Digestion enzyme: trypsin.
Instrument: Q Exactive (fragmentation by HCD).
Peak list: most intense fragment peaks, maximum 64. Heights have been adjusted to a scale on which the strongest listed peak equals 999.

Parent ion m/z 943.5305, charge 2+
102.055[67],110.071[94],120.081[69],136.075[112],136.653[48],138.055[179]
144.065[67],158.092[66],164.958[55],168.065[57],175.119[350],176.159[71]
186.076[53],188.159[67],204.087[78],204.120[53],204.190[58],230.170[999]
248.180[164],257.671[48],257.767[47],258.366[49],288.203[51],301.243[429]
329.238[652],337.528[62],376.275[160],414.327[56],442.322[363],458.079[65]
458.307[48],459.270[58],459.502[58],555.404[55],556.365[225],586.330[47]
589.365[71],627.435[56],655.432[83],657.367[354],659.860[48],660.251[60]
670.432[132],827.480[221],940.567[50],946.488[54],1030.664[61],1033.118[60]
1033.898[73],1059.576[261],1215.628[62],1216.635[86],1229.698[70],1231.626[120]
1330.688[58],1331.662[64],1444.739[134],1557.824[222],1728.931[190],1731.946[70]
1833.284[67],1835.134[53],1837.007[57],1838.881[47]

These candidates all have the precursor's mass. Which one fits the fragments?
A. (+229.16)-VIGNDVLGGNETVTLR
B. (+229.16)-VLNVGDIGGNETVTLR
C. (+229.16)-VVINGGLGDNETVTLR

B
Matched b and y ions per candidate: 11 for A, 15 for B and 7 for C.

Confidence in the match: 0.99
Assigned peaks: 230.170 cleaved tag; 329.238 b1; 301.243 a1; 442.322 b2; 175.119 y1; 1059.576 y10; 556.365 b3; 1557.824 y15; 827.480 b6; 1444.739 y14; 1231.626 y12; 655.432 b4; 589.365 y5; 102.055 immonium E; 158.092 y1-NH3; 1330.688 y13; 627.435 a4; 414.327 a2; 946.488 y9; 288.203 y2; 940.567 b7